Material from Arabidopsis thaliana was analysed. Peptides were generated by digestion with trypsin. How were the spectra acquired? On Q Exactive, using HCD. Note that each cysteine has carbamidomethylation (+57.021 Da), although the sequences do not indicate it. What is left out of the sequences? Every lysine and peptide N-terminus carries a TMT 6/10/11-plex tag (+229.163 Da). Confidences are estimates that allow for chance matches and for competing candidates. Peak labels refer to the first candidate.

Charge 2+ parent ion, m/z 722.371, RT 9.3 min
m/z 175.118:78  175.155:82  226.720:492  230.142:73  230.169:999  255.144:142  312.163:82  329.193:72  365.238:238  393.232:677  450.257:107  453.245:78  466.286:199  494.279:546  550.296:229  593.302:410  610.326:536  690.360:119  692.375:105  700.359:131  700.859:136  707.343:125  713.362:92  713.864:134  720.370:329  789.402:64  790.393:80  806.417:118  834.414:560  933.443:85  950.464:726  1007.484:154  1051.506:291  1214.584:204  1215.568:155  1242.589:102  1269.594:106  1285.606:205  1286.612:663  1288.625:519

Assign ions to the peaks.
230.169  intact tag
950.464  y9
393.232  b1
834.414  b5
494.279  b2
610.326  y6
593.302  y6-NH3
720.370  b4
1051.506  y10
365.238  a1
466.286  a2
255.144  y2-NH3
713.864  prec-NH3++
707.343  y7-NH3
806.417  a5
692.375  a4
713.362  prec-H2O++
933.443  y9-NH3
312.163  y3-NH3
175.118  y1
329.193  y3

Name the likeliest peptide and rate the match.
YTPENPPSGPR, high

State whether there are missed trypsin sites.
There are none.